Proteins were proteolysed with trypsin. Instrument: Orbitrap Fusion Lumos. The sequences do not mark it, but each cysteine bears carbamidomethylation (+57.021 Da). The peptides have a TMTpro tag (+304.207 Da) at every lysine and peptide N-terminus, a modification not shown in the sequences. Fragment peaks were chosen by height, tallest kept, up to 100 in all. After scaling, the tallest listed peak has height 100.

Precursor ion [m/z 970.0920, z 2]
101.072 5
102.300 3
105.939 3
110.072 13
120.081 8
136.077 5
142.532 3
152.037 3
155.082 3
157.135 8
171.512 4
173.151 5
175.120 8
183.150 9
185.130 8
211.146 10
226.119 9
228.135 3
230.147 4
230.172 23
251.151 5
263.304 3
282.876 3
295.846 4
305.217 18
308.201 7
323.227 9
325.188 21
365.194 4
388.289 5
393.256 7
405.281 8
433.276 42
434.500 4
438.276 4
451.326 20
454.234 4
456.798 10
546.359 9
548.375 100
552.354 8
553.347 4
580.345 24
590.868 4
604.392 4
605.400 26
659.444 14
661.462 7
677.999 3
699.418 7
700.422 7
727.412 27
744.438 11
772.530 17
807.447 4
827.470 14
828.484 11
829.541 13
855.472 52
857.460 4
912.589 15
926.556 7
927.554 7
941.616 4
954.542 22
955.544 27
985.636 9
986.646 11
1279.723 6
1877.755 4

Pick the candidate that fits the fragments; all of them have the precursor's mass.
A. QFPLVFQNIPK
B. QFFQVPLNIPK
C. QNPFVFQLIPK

Option B, QFFQVPLNIPK.

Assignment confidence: firm
Fragment ions:
m/z 451.326: y1
m/z 548.375: y2
m/z 661.462: y3
m/z 985.636: y6
m/z 433.276: b1
m/z 580.345: b2
m/z 727.412: b3
m/z 855.472: b4
m/z 954.542: b5
m/z 405.281: a1
m/z 552.354: a2
m/z 699.418: a3
m/z 183.150: PL-CO internal
m/z 211.146: PL internal
m/z 228.135: QV internal
m/z 325.188: QVP internal
m/z 438.276: QVPL internal
m/z 101.072: imm. Q
m/z 120.081: imm. F
m/z 305.217: intact tag
m/z 955.544: b5 iso1
m/z 986.646: y6 iso1
Likely also present: QILLGPNTGLSGGM(ox)PGALPPLPGK, charge 3, m/z 970.58; its peaks: b2 546.359, y3 605.400, b3 659.444, b4 772.530, y6 912.589